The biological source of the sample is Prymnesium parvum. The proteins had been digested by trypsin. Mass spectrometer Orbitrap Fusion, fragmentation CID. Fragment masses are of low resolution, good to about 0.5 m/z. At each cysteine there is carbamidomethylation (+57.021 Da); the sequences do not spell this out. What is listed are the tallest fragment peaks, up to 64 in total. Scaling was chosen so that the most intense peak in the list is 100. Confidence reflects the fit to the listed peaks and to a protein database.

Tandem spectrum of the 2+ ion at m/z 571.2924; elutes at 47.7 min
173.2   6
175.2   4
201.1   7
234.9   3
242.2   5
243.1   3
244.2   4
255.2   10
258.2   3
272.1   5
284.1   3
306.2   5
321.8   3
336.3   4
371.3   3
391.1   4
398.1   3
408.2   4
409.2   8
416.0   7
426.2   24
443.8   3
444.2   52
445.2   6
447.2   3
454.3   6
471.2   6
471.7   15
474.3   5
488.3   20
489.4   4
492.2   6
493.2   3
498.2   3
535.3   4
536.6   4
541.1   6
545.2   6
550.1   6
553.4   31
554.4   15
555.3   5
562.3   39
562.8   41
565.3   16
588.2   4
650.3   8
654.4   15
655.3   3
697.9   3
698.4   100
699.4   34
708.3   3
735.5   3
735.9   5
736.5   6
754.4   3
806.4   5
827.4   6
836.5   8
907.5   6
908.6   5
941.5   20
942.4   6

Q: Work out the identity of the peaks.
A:
m/z 175.2: y1
m/z 488.3: y4
m/z 698.4: y6
m/z 827.4: y7
m/z 941.5: y9
m/z 471.7: y9++
m/z 201.1: b2
m/z 258.2: b3
m/z 444.2: b5
m/z 654.4: b7
m/z 426.2: b5-H2O
m/z 173.2: a2
m/z 562.3: precursor-H2O++
m/z 445.2: b5 isotope
m/z 489.4: y4 isotope
m/z 655.3: b7 isotope
m/z 699.4: y6 isotope
m/z 942.4: y9 isotope

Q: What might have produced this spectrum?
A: SLGGEPLPSER, 0.99

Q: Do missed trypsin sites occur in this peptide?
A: The peptide contains none.

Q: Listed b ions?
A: b2, b3, b5 and b7.

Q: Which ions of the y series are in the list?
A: y1, y4, y6, y7 and y9.